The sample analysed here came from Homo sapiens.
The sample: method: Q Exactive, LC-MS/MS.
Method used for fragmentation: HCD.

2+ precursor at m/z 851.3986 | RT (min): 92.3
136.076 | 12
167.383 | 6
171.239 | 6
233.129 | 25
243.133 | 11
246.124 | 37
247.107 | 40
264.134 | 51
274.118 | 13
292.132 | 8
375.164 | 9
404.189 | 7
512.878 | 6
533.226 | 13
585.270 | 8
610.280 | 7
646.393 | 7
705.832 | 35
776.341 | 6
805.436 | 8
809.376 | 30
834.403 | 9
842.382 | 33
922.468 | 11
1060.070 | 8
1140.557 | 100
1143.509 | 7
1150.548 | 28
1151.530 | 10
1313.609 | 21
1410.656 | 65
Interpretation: QYPYNNLYLERGGD (99%)
Chemical formula: C76H108N20O25
Mass error: +1.9 ppm
Neutral mass: 1700.783 Da
Order not shown by the fragments: Q1-Y2, Y8-L9, R11-D14
Peak assignments:
404.189	y4
533.226	y5
809.376	y7
922.468	y8
1150.548	y10
1313.609	y11
1410.656	y12
705.832	y12++
292.132	b2
274.118	b2-H2O
1151.530	b9-H2O
264.134	a2
842.382	p-H2O++
243.133	internal LE
375.164	internal PYN
136.076	Imm-Y